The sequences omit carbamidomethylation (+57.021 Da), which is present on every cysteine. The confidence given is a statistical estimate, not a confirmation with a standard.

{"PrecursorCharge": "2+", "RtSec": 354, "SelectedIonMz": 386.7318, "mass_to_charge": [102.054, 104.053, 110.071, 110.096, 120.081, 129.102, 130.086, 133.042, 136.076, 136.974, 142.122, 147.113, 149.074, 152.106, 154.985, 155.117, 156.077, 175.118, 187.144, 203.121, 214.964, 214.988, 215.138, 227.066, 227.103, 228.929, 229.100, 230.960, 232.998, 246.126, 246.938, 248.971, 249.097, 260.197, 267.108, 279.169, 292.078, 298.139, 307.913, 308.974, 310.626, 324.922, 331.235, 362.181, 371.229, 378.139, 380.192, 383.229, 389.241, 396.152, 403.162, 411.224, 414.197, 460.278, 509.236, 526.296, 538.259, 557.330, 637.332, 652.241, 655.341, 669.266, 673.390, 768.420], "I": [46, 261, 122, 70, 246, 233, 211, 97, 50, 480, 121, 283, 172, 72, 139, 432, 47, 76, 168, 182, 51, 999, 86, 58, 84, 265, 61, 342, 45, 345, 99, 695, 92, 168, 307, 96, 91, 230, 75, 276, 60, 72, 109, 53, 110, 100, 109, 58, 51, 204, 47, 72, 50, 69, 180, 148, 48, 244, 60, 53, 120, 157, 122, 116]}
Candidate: KSPEALK
Estimated confidence: possible, 55%
Lower-ranked matches: VVENALK - unlikely, 30%; anything else - unlikely, 15%
Precursor neutral mass: 771.449 Da
Peak annotations, taking the likeliest candidate:
  147.11 y1+
  260.20 y2+
  331.24 y3+
  460.28 y4+
  557.33 y5+
  279.17 y5++
  129.10 y1-H2O+
  130.09 y1-NH3+
  102.05 imm E

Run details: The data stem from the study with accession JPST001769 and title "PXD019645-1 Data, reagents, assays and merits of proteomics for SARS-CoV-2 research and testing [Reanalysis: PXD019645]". The protein sample was treated with trypsin for digestion. Instrument: Orbitrap Fusion Lumos.